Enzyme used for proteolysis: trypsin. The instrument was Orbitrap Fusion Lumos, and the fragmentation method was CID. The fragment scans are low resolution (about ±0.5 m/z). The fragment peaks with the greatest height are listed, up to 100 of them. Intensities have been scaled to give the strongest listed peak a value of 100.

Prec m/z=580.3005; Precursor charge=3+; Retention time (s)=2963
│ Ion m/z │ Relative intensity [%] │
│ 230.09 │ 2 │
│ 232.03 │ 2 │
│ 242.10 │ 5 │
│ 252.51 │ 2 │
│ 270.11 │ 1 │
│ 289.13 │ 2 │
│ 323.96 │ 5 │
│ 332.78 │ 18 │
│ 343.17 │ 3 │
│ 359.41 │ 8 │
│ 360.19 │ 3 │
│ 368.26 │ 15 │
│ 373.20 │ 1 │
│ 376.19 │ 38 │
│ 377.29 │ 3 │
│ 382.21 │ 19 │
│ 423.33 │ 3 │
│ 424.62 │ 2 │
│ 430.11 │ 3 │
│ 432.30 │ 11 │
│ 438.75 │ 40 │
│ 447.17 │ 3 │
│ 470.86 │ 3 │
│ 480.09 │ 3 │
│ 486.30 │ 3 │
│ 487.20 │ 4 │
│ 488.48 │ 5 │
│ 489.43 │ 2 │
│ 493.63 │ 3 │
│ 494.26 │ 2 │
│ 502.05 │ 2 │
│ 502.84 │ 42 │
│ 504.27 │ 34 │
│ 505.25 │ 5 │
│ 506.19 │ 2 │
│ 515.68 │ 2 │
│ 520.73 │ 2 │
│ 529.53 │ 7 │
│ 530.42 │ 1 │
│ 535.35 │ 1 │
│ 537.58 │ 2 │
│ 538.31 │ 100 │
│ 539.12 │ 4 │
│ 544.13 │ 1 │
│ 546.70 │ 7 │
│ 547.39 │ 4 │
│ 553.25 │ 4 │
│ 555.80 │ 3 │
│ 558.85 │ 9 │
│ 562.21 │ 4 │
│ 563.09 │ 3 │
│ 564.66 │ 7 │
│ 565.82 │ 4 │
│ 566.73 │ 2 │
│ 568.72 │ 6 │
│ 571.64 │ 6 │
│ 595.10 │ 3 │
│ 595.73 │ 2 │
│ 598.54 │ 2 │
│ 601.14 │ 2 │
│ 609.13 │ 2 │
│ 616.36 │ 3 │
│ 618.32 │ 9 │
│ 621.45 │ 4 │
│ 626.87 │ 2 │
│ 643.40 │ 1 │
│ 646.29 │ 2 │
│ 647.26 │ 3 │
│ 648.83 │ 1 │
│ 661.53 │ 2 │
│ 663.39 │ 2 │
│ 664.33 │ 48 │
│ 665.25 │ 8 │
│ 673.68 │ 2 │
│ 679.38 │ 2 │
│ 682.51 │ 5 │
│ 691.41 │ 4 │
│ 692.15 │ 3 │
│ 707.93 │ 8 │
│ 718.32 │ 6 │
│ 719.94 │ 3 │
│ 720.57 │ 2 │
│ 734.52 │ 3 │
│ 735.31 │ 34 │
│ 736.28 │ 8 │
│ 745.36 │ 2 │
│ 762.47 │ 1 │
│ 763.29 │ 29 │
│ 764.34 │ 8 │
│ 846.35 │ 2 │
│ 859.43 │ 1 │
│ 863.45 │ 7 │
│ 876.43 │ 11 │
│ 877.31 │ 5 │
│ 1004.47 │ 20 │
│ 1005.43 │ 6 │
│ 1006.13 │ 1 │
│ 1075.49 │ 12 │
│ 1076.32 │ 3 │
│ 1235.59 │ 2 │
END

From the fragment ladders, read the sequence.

The precursor ion (m/z 580.3005, charge 3+) has a neutral mass of 1737.880 Da.

With water plus a proton (19.018) as the starting point, the y ladder from the C-terminus reads:
y1 376.19: +357.17 = K(+229.16)
y2 504.27: +128.08 = Q
y3 664.33: +160.06 = C(+57.02)
y4 735.31: +70.98 = A
y5 863.45: +128.14 = Q
The gap from the last y ion to the whole peptide (MH+) is 875.44, which corresponds to a stretch that the mass alone does not identify

The b ladder begins at 1.007 (a proton) and is read from the N-terminus:
b 487.20: +486.19 = a mass that would fit A + W, or C(+57.02) + P, or E + Q, or R + T, after taking off the terminal +229.16
b 616.36: +129.16 = E
b 763.29: +146.93 = tentatively F, or M(+15.99)
b 876.43: +113.14 = L/I
b 1004.47: +128.04 = Q
b 1075.49: +71.02 = A
From the last b ion to the whole peptide (MH+, less water): 645.39 = a stretch that the mass alone does not identify

From these steps alone: <gap 486.19>E<gap 146.93>LQAC(cam)QK(tmt). Read L as L or I.

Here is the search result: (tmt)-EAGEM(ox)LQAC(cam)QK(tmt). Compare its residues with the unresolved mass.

- (tmt)-EAG: calculated 486.264, observed 486.19
- M(ox): calculated 147.035, observed 146.93
The peptide's calculated mass is 1737.880 Da.

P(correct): 99%
Explained peaks: 538.31 -> b8^2, 664.33 -> y3, 502.84 -> b7^2, 438.75 -> b6^2, 376.19 -> y1, 504.27 -> y2, 735.31 -> y4, 763.29 -> b5, 1004.47 -> b7, 382.21 -> b5^2, 332.78 -> y3^2, 368.26 -> y4^2, 1075.49 -> b8, 432.30 -> y5^2, 876.43 -> b6, 764.34 -> b5 isotope, 665.25 -> y3 isotope, 736.28 -> y4 isotope, 863.45 -> y5, 1005.43 -> b7 isotope, 718.32 -> y4-NH3, 505.25 -> y2 isotope, 877.31 -> b6 isotope, 562.21 -> y7^2, 487.20 -> b3, 616.36 -> b4, 1076.32 -> b8 isotope, 486.30 -> y2-H2O, 377.29 -> y1 isotope